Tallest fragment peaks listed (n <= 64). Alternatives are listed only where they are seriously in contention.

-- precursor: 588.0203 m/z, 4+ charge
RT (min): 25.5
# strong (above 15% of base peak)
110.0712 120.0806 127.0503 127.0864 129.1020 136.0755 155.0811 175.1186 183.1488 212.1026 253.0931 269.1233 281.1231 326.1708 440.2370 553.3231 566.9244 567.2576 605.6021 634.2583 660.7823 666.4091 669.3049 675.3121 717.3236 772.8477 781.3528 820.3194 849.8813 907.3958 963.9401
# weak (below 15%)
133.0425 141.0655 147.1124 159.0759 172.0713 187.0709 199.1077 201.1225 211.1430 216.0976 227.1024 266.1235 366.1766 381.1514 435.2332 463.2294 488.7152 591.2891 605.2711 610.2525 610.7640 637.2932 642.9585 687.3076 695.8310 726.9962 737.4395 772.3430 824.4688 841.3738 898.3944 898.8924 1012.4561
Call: GPGNPLDHQITNERGEPSC[+57.0215]DR (confidence 0.99)
Chemical formula: C94H149N33O36S; Calculated mass: 2348.0564 Da; Precursor mass error: -1.8 ppm; Bond coverage: 15 of 20; Precursor neutral mass: 2348.052 Da
Peak annotations: {"y1+": 175.1186, "y5+": 634.2583, "y7+": 820.3194, "y8++": 488.7152, "y10++": 610.2525, "y11++": 660.7823, "y12++": 717.3236, "y13++": 781.3528, "y14++": 849.8813, "y14+++": 566.9244, "y15++": 907.3958, "y15+++": 605.2711, "y16++": 963.9401, "y16+++": 642.9585, "y17++": 1012.4561, "y17+++": 675.3121, "b2+": 155.0811, "b3+": 212.1026, "b19+++": 687.3076, "y13-H2O++": 772.3430, "y14-NH3++": 841.3738, "y15-H2O++": 898.3944, "a2+": 127.0864, "GE-CO internal": 159.0759, "GN internal": 172.0713, "PL-CO internal": 183.1488, "GE internal": 187.0709, "EP-CO internal": 199.1077, "PL internal": 211.1430, "TN internal": 216.0976, "EP internal": 227.1024, "DH internal": 253.0931, "HQ internal": 266.1235, "PGN internal": 269.1233, "PLD internal": 326.1708, "LDH internal": 366.1766, "DHQ internal": 381.1514, "PLDH internal": 463.2294, "PLDHQ internal": 591.2891, "immonium H": 110.0712, "immonium C(cam)": 133.0425, "y14+++ isotope": 567.2576, "y15+++ isotope": 605.6021, "y15-H2O++ isotope": 898.8924}

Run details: Recorded for this sample: run type: standard. These are HCD spectra. The sample consists of synthetic peptides.